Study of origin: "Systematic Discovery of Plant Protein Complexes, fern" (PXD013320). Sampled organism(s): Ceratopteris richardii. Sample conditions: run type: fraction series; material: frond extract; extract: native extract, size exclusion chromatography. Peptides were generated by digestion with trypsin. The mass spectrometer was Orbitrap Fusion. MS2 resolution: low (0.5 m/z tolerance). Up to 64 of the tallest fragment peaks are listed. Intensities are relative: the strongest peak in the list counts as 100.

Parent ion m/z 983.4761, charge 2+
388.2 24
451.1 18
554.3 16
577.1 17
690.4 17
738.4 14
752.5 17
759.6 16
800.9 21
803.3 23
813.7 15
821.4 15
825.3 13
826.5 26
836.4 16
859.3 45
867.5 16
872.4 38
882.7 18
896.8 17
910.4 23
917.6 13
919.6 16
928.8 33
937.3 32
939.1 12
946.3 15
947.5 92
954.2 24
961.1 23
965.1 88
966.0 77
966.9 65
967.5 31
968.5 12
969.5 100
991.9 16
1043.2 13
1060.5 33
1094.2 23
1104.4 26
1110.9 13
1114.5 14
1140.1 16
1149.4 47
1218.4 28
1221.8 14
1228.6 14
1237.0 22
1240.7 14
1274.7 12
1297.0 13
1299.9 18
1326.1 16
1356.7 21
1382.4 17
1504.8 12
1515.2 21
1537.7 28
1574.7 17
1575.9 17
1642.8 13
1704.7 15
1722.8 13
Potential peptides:
1. DSFLFQNEIAEIEGEPK (probable, 90%)
Formula: C88H132N20O31
Calculated mass: 1964.9367 Da
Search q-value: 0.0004
Measured neutral mass: 1964.938 Da
Residues the ladder does not order: D1-L4, E8-I9, A10-E15, P16-K17
Marked peaks:
738.4	b6
752.5	y13^2
872.4	y8
1094.2	b9
1114.5	y10
1228.6	y11
1356.7	y12
1722.8	b15